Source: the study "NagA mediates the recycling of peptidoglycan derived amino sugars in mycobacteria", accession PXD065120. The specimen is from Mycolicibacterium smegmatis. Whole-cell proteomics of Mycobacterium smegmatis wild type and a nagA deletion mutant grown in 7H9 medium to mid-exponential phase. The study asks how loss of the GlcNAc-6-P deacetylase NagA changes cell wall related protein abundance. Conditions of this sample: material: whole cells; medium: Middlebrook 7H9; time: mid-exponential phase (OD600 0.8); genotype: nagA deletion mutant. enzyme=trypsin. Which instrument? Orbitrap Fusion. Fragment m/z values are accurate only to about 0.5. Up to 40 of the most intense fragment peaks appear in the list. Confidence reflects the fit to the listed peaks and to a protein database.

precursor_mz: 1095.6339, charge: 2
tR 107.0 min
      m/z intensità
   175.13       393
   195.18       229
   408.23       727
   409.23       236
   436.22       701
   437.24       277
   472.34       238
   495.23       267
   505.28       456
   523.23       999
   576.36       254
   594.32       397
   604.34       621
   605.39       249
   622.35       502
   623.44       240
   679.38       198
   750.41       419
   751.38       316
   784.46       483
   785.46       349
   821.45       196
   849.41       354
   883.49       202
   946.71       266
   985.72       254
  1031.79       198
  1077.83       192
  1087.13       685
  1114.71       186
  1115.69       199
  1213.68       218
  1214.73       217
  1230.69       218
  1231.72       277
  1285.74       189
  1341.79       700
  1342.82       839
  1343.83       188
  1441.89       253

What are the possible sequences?
GALGHSVGAVGAVESILTVLALR
ID confidence: high

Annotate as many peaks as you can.
175.13: y1 +R | 472.34: y4 +LAL | 985.72: y9 | 1114.71: y10 +E | 1213.68: y11 +V | 1341.79: y13 +GA | 946.71: y19^2 | 1031.79: y21^2 +LG | 436.22: b5 | 523.23: b6 +S | 622.35: b7 +V | 679.38: b8 +G | 750.41: b9 +A | 849.41: b10 +V | 505.28: b6-H2O | 604.34: b7-H2O | 408.23: a5 | 495.23: a6 | 821.45: a10 | 594.32: a7 or b14-H2O^2 | 437.24: b5 M+1 | 605.39: b7-H2O M+1 | 623.44: b7 M+1

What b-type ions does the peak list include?
b5, b6, b7, b8, b9 and b10.

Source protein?
3-oxoacyl-[acyl-carrier-protein] synthase 2 (MSMEG_4328, A0R0B5), residues 342 to 364.

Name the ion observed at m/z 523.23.
The ion observed at m/z 523.23 is b6. It represents the first 6 residues (GALGHS), charge 1+.

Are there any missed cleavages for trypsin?
Missed cleavages: none.